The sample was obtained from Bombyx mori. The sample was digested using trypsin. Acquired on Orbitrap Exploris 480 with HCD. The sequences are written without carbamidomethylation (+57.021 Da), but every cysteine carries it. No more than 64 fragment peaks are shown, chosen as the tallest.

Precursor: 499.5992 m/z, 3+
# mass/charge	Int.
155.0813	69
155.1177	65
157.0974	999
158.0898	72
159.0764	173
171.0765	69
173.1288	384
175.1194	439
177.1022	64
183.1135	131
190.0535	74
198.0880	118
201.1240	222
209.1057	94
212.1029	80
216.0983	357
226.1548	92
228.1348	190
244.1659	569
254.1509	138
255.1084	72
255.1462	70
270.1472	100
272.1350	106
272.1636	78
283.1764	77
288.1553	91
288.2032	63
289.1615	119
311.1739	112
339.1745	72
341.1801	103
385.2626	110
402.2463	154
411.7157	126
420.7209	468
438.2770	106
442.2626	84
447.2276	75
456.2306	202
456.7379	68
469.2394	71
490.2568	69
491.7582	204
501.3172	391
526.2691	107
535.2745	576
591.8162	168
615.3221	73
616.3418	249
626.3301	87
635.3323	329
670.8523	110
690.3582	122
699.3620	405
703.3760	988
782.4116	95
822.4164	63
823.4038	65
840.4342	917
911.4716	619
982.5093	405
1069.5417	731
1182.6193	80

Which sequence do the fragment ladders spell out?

Precursor neutral mass is 1495.776 Da (m/z 499.5992, charge state 3+).

From a start of water plus a proton (19.018), the y ions read from the C-terminal end:
y1 175.1194: +156.1016 = R
y2 289.1615: +114.0421 = N
y3 402.2463: +113.0848 = L/I
y4 501.3172: +99.0709 = V
y5 616.3418: +115.0246 = D
y6 703.3760: +87.0342 = S
y7 840.4342: +137.0582 = H
y8 911.4716: +71.0374 = A
y9 982.5093: +71.0377 = A
y10 1069.5417: +87.0324 = S
y11 1182.6193: +113.0776 = L/I
The gap from the last y ion to the whole peptide (MH+) is 314.16, which corresponds to a gap, perhaps K + W

b series (read from the N-terminus; start 1.007, a proton):
b 157.0974: +156.0901 = a gap, perhaps R, or G + V
b 228.1348: +71.0374 = A

b 228.1348 plus y 1182.6193 differs from the neutral mass plus two protons by 87.04 = S

These singly charged ions give only part of the sequence: {156.0901}ASLSAAHSDVLNR. Mass does not tell L from I, so L stands for either.

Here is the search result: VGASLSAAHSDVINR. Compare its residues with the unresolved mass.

156.0901: VG, 156.090 by calculation
Its calculated mass is 1495.774 Da, and the precursor gives 1495.776.

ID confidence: confident, 99%
Peak assignments:
157.10  b2+
159.08  int(AS)
173.13  int(SL-CO)
175.12  y1+
183.11  int(SL-H2O)
198.09  int(GAS-H2O)
201.12  int(SL)
209.11  int(AH)
216.10  int(GAS)
228.13  b3+
254.15  int(ASL-H2O)
270.15  int(SLS-H2O)
272.14  y2-NH3+
272.16  int(ASL)
288.16  int(SLS)
289.16  y2+
402.25  y3+
411.72  y7-H2O++
420.72  y7++
491.76  y9++
501.32  y4+
526.27  y10-H2O++
535.27  y10++
591.82  y11++
616.34  y5+
626.33  y12-H2O++
635.33  y12++
670.85  y13++
690.36  y14-H2O++
699.36  y14++
703.38  y6+
822.42  y7-H2O+
823.40  y7-NH3+
840.43  y7+
911.47  y8+
982.51  y9+
1069.54  y10+
1182.62  y11+